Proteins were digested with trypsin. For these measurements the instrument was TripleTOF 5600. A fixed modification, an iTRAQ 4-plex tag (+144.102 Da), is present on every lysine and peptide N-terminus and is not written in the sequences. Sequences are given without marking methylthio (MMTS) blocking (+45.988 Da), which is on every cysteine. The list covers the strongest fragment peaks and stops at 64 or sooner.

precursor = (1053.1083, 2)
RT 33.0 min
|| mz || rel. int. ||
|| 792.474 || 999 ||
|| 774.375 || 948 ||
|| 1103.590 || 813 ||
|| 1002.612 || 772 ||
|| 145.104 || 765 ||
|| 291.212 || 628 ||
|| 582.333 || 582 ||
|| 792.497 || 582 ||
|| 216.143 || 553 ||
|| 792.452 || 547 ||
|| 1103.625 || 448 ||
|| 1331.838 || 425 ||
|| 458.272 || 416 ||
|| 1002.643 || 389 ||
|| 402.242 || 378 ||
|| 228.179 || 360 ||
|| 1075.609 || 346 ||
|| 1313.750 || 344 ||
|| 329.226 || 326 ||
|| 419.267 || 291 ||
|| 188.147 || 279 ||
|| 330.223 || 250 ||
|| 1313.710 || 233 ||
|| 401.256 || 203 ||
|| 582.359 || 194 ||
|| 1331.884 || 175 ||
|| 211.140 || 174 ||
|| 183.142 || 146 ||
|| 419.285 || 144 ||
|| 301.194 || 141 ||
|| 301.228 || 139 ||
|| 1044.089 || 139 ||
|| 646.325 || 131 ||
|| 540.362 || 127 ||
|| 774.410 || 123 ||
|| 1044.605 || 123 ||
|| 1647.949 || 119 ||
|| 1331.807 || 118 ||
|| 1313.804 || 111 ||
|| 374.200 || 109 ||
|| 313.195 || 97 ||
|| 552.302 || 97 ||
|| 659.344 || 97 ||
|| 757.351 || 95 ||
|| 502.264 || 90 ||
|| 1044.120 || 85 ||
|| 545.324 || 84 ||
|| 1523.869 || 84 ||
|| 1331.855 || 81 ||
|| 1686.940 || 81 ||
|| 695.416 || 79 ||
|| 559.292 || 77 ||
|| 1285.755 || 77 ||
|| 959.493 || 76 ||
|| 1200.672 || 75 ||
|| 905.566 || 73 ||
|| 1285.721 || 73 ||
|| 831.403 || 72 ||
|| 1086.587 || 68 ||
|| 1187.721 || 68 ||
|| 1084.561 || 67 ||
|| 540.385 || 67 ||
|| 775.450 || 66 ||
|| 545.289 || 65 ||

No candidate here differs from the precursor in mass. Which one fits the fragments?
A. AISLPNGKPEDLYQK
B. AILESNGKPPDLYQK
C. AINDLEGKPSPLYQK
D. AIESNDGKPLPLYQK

D = AIESNDGKPLPLYQK.

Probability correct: 99%
Explained peaks: 216.143 [b1] | 291.212 [y1] | 329.226 [b2] | 330.223 [internal GK] | 402.242 [y2-NH3] | 419.267 [y2] | 458.272 [b3] | 502.264 [internal PLYQ] | 540.362 [internal GKPL] | 552.302 [b8^2] | 559.292 [internal NDGK] | 582.333 [y3] | 659.344 [b5] | 695.416 [y4] | 757.351 [b6-NH3] | 774.375 [b6] | 775.450 [y5-NH3] | 792.474 [y5] | 831.403 [b7] | 905.566 [y6] | 1002.612 [y7] | 1044.089 [p-H2O^2] | 1044.605 [p-NH3^2] | 1086.587 [b8-NH3] | 1103.590 [b8] | 1313.750 [b10] | 1331.838 [y9] | 1523.869 [b12] | 1647.949 [y12] | 1686.940 [b13]